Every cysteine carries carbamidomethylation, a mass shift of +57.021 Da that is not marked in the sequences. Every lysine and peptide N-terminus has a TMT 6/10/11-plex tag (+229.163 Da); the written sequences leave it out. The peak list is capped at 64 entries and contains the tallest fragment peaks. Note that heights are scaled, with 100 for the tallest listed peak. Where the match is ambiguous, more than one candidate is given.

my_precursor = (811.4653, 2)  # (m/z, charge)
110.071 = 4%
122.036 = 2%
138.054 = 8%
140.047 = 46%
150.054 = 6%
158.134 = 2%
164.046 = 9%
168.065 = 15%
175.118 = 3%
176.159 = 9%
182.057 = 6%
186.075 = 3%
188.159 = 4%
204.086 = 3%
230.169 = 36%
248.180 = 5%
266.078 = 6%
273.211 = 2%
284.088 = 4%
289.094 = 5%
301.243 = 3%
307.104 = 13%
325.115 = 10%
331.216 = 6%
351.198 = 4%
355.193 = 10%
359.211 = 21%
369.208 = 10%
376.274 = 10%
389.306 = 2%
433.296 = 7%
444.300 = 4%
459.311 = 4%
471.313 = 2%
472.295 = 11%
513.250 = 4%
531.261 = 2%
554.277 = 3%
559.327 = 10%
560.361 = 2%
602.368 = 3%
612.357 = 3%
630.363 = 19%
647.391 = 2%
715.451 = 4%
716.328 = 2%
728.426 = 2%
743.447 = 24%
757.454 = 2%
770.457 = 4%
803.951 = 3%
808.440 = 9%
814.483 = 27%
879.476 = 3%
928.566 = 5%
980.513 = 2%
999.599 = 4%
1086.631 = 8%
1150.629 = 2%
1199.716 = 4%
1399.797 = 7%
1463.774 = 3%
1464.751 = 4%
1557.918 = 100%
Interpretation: EISALAPSTM(+15.99)K [0.99]
Mods: oxidation on M10 | Explained intensity: 41% | Protein: Actin (NEMVEDRAFT_v1g210933, A7SEA7) | Taxon: Nematostella vectensis | Neutral mass: 1620.916 Da
Annotation: 230.17 is intact tag, 814.48 is b_6, 743.45 is b_5, 359.21 is b_1, 630.36 is b_4, 472.30 is b_2, 559.33 is b_3, 376.27 is y_1, 369.21 is LAPS internal, 808.44 is y_5, 1086.63 is y_9-CH4SO, 331.22 is a_1, 928.57 is y_7-CH4SO, 459.31 is y_2-CH4SO, 444.30 is a_2, 1199.72 is y_10-CH4SO, 715.45 is a_5, 999.60 is y_8-CH4SO, 879.48 is y_6, 612.36 is b_4-H2O, 602.37 is a_4, 560.36 is y_3-CH4SO, 647.39 is y_4-CH4SO, 1150.63 is y_9

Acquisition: Sample from Nematostella vectensis. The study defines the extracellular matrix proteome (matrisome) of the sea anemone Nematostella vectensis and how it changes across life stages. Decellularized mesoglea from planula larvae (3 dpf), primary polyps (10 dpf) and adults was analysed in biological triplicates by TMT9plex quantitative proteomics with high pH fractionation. Sample conditions: material: decellularized mesoglea (extracellular matrix). Protein digestion was performed with trypsin. The measurements were made on Q Exactive.